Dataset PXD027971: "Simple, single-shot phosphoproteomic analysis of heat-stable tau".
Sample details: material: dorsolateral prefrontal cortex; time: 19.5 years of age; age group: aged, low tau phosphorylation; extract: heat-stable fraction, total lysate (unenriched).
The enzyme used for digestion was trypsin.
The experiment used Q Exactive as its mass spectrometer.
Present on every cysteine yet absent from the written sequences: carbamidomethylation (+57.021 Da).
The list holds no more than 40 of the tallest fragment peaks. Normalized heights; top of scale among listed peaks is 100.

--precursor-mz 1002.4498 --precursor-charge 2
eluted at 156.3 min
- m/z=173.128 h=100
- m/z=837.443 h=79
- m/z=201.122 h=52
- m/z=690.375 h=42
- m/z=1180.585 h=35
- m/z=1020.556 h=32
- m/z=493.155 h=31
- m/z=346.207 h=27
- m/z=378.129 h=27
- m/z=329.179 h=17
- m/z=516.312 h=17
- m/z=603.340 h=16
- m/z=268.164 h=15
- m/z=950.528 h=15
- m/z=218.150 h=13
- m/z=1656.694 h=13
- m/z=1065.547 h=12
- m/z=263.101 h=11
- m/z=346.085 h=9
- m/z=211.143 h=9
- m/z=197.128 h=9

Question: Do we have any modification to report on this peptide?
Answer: No, none.

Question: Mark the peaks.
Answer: y2 +AK 218.15, y3 +Q 346.21, y5 +GI 516.31, y6 +S 603.34, y7 +S 690.38, y8 +F 837.44, y9 +I 950.53, y10 +D 1065.55, y11 +D 1180.59, y15 1656.69, b2 +SI 201.12, y3-NH3 329.18, a2 173.13, int FD 263.10, int DDD 346.09, int FDD 378.13, int FDDD 493.16

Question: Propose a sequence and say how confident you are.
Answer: SIFDDDMDDIFSSGIQAK (prob. 99%)

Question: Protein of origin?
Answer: FAM21/CAPZIP domain-containing protein (LOC719082, F7FAX7, Macaca mulatta), residues 1283 to 1300; it is shared, with other genes numbering 2.

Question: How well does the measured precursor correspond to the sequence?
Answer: We calculate m/z 1002.4488, so the error is +1.0 ppm.

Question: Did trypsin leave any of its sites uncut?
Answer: Zero.